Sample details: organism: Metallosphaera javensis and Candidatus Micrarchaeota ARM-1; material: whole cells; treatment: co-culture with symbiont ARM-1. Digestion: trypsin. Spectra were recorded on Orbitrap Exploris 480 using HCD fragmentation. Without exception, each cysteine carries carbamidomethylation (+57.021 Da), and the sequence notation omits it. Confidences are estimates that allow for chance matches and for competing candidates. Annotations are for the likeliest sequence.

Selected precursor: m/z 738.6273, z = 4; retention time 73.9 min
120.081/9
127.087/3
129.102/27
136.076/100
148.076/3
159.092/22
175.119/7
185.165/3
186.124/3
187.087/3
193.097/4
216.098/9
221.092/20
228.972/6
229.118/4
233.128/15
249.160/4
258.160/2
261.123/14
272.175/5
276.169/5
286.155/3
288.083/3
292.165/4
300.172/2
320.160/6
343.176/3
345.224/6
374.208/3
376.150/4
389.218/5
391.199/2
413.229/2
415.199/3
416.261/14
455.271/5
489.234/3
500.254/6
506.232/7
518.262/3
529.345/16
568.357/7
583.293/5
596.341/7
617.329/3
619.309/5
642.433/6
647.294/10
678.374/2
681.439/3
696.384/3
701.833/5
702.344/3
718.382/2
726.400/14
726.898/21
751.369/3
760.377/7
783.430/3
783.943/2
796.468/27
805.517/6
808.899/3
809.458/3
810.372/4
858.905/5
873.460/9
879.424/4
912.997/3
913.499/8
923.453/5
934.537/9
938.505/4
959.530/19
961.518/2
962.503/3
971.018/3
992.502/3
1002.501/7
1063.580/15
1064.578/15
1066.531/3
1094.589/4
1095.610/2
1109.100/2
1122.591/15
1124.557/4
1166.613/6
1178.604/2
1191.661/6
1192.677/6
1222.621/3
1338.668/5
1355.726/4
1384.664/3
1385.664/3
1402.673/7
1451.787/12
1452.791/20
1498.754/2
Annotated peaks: 175.119 [y1], 276.169 [y2], 413.229 [y3], 500.254 [y4], 647.294 [y5], 760.377 [y6], 873.460 [y7], 1002.501 [y8], 1402.673 [y12], 701.833 [y12^2], 751.369 [y13^2], 858.905 [y15^2], 455.271 [b4], 568.357 [b5], 681.439 [b6], 796.468 [b7], 959.530 [b8], 1122.591 [b9], 1338.668 [b23^2], 583.293 [y5-CH4SO], 809.458 [y7-CH4SO], 938.505 [y8-CH4SO], 1166.613 [y10-CH4SO], 1384.664 [y12-H2O], 288.083 [int. GDD], 374.208 [int. LIM(ox)], 136.076 [imm Y], 1385.664 [y12-H2O 13C]
Potential peptides: {"RQGIILDYYITNVGDDLELIM(ox)SHTR": "99%"}
Calculated monoisotopic mass: 2950.4859 Da
Precursor mass error: -2.0 ppm
Cleavages seen: 17 of 24
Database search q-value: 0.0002
Order not shown by the fragments: R1-I4, T11-N12, G14-L17